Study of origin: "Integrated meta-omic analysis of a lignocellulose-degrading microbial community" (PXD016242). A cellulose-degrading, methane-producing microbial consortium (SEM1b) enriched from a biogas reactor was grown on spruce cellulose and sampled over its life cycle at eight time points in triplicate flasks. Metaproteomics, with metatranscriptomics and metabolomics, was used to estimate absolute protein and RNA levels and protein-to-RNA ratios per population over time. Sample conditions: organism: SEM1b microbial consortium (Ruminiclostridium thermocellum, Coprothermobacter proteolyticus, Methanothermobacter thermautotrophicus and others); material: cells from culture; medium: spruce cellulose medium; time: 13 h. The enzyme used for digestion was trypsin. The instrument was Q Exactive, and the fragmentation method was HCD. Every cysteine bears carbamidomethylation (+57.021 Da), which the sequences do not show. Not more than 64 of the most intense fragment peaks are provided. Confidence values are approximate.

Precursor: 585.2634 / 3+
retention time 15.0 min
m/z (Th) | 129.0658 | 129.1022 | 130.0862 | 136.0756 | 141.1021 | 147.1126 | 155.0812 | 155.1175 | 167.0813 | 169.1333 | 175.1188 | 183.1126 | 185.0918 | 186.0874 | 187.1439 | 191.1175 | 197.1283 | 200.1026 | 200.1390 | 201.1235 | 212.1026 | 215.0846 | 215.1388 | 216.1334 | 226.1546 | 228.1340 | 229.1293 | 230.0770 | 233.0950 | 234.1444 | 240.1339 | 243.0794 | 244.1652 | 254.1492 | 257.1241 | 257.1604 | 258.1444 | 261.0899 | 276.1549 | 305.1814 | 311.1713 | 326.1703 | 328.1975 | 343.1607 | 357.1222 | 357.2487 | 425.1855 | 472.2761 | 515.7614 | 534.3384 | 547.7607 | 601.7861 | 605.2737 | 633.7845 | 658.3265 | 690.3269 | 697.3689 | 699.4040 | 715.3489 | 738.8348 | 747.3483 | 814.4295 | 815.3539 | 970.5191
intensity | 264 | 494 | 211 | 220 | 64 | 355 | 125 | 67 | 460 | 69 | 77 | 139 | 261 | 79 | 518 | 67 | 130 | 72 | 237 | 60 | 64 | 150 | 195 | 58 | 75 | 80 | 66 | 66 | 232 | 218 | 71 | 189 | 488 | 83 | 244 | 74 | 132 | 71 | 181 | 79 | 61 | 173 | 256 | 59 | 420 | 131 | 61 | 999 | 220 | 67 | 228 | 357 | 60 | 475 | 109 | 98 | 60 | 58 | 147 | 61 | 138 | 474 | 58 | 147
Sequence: EMNIGDDRLEEM(ox)ASK
Chance of being right: 99%
Mods: oxidation on M12
Theoretical neutral mass: 1752.7659 Da
Mass error: +1.4 ppm
Share of listed intensity explained: 36%
Bonds covered: 8 of 14
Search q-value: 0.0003
From protein: Iron-containing alcohol dehydrogenase (Cthe_0101, A3DBL3)
Location: 347-361
Precursor neutral mass: 1752.768 Da
Order not fixed by the main ion series: E1-M2, D7-M12
Peaks accounted for: 129.1022: y1-H2O, 130.0862: y1-NH3, 147.1126: y1, 216.1334: y2-H2O, 233.0950: a2, 234.1444: y2, 243.0794: b2-H2O, 261.0899: b2, 305.1814: y3, 357.1222: b3-H2O, 515.7614: y9-CH4SO++, 547.7607: y9++, 601.7861: y11-CH4SO++, 605.2737: y10++, 633.7845: y11++, 658.3265: y12-CH4SO++, 690.3269: y12++, 715.3489: y13-CH4SO++, 738.8348: y13-NH3++, 747.3483: y13++